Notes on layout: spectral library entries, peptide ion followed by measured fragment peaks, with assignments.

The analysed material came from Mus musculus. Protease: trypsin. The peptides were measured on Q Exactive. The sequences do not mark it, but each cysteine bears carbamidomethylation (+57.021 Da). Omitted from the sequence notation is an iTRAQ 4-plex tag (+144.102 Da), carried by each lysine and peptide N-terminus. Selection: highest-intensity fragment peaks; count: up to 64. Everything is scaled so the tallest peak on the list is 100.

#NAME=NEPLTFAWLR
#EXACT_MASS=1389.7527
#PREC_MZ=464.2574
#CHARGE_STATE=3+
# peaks
102.055   15 (imm E)
110.071   11
120.081   81 (imm F)
145.108   25 (tag ion)
149.045   10
149.622   14
149.644   9
152.107   59
158.092   8 (y1-NH3)
159.092   27 (imm W)
175.119   68 (y1)
195.159   10
209.156   8
218.161   19
221.128   15
246.157   42
249.123   9
252.180   12
258.123   12
259.152   19 (b1)
265.172   12
265.677   13
266.178   24
266.669   10
271.176   21 (y2-NH3)
272.176   10
288.203   26 (y2)
291.214   18
307.723   39
308.723   49
317.157   14
321.720   8
322.720   18
341.017   15
343.015   65
349.199   12
359.028   12
360.200   10 (a2)
361.026   61
365.231   15
379.232   100
388.195   79 (b2)
392.240   10
393.225   51
400.725   10
401.287   27
413.773   16
431.086   26
436.267   28
457.255   9 (a3)
474.282   48 (y3)
485.248   50 (b3)
514.371   28
531.351   20
545.319   68 (y4)
570.336   12 (a4)
598.333   26 (b4)
615.357   10
681.370   28 (b5-H2O)
692.387   41 (y5)
757.460   10
758.465   11
783.489   16
793.435   25 (y6)
Confidence: confident, 99%

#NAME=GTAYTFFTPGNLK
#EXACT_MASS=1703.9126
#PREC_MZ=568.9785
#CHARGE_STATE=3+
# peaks
101.071   4
110.071   14
120.081   100 (imm F)
136.076   20 (imm Y)
145.108   34 (tag ion)
145.114   4
155.081   8 (internal PG)
159.092   6
175.119   15
186.124   4
202.130   5 (b1)
212.103   6
221.128   6 (internal TF-CO)
228.182   8
230.198   8
249.123   7 (internal TF)
258.193   31
264.183   7
269.124   12 (internal PGN)
288.203   7
291.214   51 (y1)
292.178   36
303.178   7 (b2)
328.198   4 (y5-NH3++)
330.189   4
336.712   21 (y5++)
344.160   6
346.220   6 (a3)
354.213   4
357.262   45
362.170   6
374.215   29 (b3)
377.267   5
378.248   5
404.299   19 (y2)
405.262   31
509.283   11 (a4)
518.342   12 (y3)
534.247   5
537.279   25 (b4)
540.326   13
558.339   6 (y4-NH3)
575.363   35 (y4)
594.298   11
595.320   6
617.335   6
620.316   65 (b5-H2O)
638.327   30 (b5)
647.330   6
655.394   4 (y5-NH3)
670.414   4
672.417   69 (y5)
733.403   8
739.390   7
741.371   4
757.400   9 (a6)
767.384   18 (b6-H2O)
773.465   8 (y6)
785.396   22 (b6)
787.408   6
847.404   5
872.372   4
932.462   5 (b7)
991.574   4
Confidence: confident, 99%